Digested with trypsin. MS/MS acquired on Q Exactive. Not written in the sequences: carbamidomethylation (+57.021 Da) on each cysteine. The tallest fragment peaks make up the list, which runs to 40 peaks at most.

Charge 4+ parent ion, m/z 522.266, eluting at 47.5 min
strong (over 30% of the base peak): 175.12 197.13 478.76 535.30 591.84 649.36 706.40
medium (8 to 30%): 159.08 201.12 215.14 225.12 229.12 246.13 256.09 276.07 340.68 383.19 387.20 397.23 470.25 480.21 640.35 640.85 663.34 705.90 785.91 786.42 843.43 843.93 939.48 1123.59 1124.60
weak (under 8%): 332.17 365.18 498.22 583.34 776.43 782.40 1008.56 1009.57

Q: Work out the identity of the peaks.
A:
mz,ion
159.08,int. GT
175.12,y1
201.12,int. ID-CO
215.14,a2
225.12,b2-H2O
229.12,int. ID
276.07,int. DC
332.17,y5-NH3^2
340.68,y5^2
383.19,b4-H2O
387.20,y3
397.23,y6^2
470.25,y7-NH3^2
478.76,y7^2
498.22,b5-H2O
535.30,y8^2
591.84,y9^2
640.35,y10-H2O^2
640.85,y10-NH3^2
649.36,y10^2
663.34,y5-NH3
705.90,y11^2
706.40,y11^2 13C
785.91,y12^2
843.43,y13^2
843.93,y13^2 13C
939.48,y7-NH3

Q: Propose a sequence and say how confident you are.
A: ELGTDCIDLLYLHRPDR
Chance of being right: 99%